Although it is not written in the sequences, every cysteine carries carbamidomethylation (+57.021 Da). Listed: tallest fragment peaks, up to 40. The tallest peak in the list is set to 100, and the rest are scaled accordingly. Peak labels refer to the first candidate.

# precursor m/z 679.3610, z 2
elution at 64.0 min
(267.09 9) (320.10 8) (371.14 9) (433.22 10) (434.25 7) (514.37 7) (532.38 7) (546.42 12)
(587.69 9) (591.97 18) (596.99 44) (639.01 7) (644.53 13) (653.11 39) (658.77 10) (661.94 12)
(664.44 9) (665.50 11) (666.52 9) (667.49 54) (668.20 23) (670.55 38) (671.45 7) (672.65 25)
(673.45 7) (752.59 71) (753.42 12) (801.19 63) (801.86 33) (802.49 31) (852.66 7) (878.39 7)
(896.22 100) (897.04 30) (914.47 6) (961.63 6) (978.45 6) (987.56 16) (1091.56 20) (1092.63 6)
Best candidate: not identified

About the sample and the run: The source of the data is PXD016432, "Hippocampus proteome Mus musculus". Material from Mus musculus was analysed. The enzyme used for digestion was trypsin. For these measurements the instrument was Orbitrap Fusion ETD and fragmentation was done by CID. Expect fragment mass errors of up to 0.5 m/z.